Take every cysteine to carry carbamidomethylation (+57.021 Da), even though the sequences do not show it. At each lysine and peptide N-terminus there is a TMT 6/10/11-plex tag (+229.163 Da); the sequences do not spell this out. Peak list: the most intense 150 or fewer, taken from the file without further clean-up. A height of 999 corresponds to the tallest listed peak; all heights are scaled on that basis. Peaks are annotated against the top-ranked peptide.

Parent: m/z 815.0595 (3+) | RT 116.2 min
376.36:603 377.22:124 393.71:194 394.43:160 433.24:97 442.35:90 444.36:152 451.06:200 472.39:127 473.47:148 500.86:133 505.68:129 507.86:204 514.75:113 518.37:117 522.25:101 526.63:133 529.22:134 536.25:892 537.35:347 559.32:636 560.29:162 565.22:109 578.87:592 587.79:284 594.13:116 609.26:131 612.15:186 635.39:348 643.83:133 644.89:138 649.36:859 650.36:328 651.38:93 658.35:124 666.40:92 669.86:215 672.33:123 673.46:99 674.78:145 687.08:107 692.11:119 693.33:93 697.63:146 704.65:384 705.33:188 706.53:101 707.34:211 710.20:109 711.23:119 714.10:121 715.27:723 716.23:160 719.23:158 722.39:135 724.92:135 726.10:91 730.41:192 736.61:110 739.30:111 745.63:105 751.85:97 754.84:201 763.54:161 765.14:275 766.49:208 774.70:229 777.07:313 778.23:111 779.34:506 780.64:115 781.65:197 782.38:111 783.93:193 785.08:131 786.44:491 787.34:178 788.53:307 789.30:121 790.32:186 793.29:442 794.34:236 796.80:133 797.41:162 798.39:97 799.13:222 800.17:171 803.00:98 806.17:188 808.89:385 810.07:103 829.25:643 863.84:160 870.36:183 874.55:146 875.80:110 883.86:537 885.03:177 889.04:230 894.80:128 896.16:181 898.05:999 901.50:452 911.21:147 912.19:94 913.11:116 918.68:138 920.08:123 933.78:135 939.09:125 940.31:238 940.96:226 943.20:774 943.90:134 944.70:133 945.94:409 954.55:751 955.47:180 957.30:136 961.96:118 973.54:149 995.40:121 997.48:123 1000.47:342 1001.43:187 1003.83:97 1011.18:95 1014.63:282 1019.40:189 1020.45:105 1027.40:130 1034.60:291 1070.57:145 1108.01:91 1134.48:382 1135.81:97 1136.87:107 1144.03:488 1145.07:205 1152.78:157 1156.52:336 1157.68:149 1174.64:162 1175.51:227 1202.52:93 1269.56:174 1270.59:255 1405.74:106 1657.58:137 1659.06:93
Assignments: y1 +K = 376.36 | y2 +C = 536.25 | y3 +L = 649.36 | y4 +H = 786.44 | y5 +D = 901.50 | y6 +L = 1014.63 | y7 +C = 1174.64 | y12(2+) = 874.55 | y13(2+) +H = 943.20 | y14(2+) +D = 1000.47 | b2 +VD = 444.36 | b3 +D = 559.32 | b7 = 1027.40 | b8 +E = 1156.52 | b8(2+) = 578.87 | b9 +I = 1269.56 | b9(2+) = 635.39 | b10(2+) +C = 715.27 | b12(2+) +LD = 829.25 | b13(2+) +H = 898.05 | b14(2+) +L = 954.55 | b15(2+) +C = 1034.60 | y1 iso1 = 377.22 | y2 iso1 = 537.35 | b3 iso1 = 560.29 | y3 iso1 = 650.36 | y4 iso1 = 787.34 | b8 iso1 = 1157.68
Peptide call: VDDHDSEEICLDHLCK
Probability correct: 0.99
Elemental formula: C96[13C]8H165N25[15N]2O36S2
Mass error: +0.2 ppm
From protein: Zinc finger CCCH-type antiviral protein 1 (ZC3HAV1, Q7Z2W4)
Position in protein: 504-519
Organism: Homo sapiens

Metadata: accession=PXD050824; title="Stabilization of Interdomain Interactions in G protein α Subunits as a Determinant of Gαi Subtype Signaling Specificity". The origin of the sample is Homo sapiens. On-bead tryptic digestion of proximity-labeled proteins, TMT 11-plex labeling, high-pH reversed-phase fractionation into eight fractions; nanoLC C18 50 cm, Orbitrap Fusion with multinotch SPS-MS3 quantitation. Proteolytic enzyme: trypsin. Instrument and fragmentation method: Orbitrap Fusion, CID. Expect fragment mass errors of up to 0.5 m/z.